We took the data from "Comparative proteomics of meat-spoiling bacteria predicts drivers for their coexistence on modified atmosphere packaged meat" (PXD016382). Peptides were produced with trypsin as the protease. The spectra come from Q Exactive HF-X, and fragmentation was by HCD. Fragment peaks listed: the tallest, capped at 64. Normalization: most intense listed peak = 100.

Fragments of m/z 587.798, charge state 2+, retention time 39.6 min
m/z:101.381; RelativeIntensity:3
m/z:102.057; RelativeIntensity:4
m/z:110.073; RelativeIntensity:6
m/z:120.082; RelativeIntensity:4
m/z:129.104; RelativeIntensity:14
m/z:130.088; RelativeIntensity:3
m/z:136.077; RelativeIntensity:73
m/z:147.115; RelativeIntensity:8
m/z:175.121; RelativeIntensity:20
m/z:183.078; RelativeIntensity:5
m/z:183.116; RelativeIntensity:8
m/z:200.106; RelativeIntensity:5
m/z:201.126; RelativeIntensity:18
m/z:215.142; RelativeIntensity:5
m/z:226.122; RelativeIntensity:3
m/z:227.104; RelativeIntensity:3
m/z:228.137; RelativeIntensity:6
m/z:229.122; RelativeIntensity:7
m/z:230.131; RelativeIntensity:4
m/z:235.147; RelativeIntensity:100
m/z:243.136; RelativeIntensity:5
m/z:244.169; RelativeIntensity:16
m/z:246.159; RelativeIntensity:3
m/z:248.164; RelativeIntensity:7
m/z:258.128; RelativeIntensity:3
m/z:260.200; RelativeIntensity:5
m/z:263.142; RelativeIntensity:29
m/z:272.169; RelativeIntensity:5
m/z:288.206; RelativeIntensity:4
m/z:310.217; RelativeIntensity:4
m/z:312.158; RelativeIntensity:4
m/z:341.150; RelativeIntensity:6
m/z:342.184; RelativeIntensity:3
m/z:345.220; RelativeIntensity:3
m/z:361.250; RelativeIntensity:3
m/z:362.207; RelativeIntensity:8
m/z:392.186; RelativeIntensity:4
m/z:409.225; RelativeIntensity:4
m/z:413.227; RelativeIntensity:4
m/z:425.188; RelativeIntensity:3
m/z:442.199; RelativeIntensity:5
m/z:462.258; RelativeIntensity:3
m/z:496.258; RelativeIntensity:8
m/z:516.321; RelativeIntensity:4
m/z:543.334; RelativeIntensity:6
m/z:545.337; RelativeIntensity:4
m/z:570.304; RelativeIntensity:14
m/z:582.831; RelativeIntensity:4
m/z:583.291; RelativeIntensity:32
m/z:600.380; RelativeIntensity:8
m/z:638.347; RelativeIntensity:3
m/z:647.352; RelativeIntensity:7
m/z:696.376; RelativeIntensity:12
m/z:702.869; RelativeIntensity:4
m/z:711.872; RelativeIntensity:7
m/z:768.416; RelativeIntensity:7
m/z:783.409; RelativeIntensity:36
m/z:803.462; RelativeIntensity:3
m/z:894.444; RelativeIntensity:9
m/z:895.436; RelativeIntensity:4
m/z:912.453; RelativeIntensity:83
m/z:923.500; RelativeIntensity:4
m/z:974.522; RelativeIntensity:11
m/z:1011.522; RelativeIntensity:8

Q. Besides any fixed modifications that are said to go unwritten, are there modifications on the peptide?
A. Negative.

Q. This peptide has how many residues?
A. Its length is 10 residues.

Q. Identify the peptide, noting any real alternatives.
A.
1) YVESLSSYAR [99%]

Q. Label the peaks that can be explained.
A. 102.057 = E immonium; 136.077 = Y immonium; 175.121 = y1; 183.116 = SL-H2O internal; 201.126 = SL internal; 229.122 = VE internal; 235.147 = a2; 246.159 = y2; 263.142 = b2; 392.186 = b3; 409.225 = y3; 496.258 = y4; 583.291 = y5; 696.376 = y6; 783.409 = y7; 894.444 = y8-H2O; 912.453 = y8; 1011.522 = y9